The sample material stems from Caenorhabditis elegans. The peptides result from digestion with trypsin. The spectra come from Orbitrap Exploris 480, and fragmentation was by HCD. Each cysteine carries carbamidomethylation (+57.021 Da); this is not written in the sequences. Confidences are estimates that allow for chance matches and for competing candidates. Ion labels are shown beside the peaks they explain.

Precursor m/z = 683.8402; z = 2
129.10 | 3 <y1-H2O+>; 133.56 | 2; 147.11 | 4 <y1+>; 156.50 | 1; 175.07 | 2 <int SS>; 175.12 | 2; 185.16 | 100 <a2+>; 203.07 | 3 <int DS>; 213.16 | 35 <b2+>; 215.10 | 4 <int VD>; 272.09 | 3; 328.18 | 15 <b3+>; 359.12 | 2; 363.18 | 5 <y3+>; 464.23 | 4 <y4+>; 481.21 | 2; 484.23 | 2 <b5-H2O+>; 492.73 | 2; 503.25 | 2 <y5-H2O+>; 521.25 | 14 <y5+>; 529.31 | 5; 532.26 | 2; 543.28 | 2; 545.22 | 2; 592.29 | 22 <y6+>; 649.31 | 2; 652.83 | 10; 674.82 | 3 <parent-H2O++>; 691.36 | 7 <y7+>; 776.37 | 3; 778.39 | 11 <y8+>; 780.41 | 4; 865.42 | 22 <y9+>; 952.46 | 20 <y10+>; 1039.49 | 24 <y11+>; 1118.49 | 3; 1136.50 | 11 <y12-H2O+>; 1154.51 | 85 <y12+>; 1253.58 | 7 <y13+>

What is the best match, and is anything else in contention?
- LVDSSSSVAGTSEK (99%)

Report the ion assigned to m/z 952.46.
The ion at m/z 952.46 is y10+, corresponding to the last 10 residues (SSSVAGTSEK), charge 1+.

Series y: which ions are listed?
y1, y3, y4, y5, y6, y7, y8, y9, y10, y11, y12 and y13.

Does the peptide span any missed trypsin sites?
Count: 0.

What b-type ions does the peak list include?
b2 and b3.